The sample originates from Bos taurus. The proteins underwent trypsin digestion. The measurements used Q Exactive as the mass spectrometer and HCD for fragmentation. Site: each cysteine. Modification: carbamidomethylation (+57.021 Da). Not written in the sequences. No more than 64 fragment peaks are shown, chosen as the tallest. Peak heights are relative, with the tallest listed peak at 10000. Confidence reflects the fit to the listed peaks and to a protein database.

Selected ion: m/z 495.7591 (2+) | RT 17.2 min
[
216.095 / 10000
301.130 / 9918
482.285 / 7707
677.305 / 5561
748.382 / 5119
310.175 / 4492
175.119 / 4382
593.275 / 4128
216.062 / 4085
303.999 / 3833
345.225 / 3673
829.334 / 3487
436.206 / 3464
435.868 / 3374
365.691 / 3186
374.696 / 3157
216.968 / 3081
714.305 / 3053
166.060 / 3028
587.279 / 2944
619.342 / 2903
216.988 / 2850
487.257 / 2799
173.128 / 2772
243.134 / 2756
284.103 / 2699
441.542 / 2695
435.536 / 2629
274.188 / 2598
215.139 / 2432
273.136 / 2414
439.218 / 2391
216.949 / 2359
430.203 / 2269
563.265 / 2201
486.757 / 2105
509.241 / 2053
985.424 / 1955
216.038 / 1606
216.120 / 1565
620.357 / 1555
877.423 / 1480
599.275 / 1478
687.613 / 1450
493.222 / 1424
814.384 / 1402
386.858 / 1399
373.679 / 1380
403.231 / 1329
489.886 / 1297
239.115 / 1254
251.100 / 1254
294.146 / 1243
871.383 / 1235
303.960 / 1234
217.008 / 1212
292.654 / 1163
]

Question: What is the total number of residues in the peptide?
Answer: Residue count: 8.

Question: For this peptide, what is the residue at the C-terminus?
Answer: The residue is arginine (R).

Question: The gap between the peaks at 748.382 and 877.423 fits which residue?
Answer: It works out to 129.041, which fits glutamate (E) (residue mass 129.043).

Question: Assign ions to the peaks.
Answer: y1 = 175.119 | y3 = 345.225 | y4 = 482.285 | y5 = 619.342 | y5²⁺ = 310.175 | y6 = 748.382 | y6²⁺ = 374.696 | y7 = 877.423 | y7²⁺ = 439.218 | b2 = 243.134 | b4 = 509.241 | y6-H2O²⁺ = 365.691 | a2 = 215.139 | parent-H2O²⁺ = 486.757

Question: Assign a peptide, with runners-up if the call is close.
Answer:
1. LEEHHGIR (0.99)

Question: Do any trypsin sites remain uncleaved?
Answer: No.

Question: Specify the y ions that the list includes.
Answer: y1, y3, y4, y5, y6 and y7.

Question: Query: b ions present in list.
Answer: b2 and b4.

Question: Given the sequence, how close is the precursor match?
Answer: Referenced to the computed m/z of 495.7594, the error is -0.6 ppm.